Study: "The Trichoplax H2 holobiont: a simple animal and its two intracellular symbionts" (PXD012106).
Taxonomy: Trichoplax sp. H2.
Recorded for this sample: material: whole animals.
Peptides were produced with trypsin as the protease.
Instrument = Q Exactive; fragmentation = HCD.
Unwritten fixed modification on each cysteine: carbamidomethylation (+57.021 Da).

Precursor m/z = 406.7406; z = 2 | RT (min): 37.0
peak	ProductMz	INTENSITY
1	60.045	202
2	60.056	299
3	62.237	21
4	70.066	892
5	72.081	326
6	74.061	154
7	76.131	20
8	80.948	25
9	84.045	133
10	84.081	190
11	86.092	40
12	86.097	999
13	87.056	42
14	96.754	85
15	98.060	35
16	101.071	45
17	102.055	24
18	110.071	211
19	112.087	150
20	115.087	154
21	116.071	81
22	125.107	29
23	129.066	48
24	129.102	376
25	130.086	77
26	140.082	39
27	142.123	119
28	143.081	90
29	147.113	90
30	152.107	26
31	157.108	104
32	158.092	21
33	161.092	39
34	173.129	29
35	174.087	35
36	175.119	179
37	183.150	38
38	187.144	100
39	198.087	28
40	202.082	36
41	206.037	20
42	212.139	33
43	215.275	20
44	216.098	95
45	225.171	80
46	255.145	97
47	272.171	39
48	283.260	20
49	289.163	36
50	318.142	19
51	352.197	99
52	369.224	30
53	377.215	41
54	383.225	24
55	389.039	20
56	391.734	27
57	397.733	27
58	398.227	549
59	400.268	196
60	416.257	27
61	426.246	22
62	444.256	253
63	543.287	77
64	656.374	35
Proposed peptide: RLSSPPR
Match probability: 0.99
Alternatives: none found
Modified residues: none
Molecular formula: C34H61N13O10
Error: +0.3 ppm
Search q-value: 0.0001
Protein match: FERM domain-containing protein (TRIADDRAFT_64069, B3S275)
Observed mass: 811.467 Da
Peak identities:
ion	m/z
S immonium	60.045
P immonium	70.066
L/I immonium	86.097
R-NH3 immonium	112.087
y1-H2O	157.108
y1-NH3	158.092
y1	175.119
y2-NH3	255.145
y2	272.171
y3-NH3	352.197
y3	369.224
precursor-H2O++	397.733
precursor-NH3++	398.227
b4-H2O	426.246
b4	444.256
y5	543.287
y6	656.374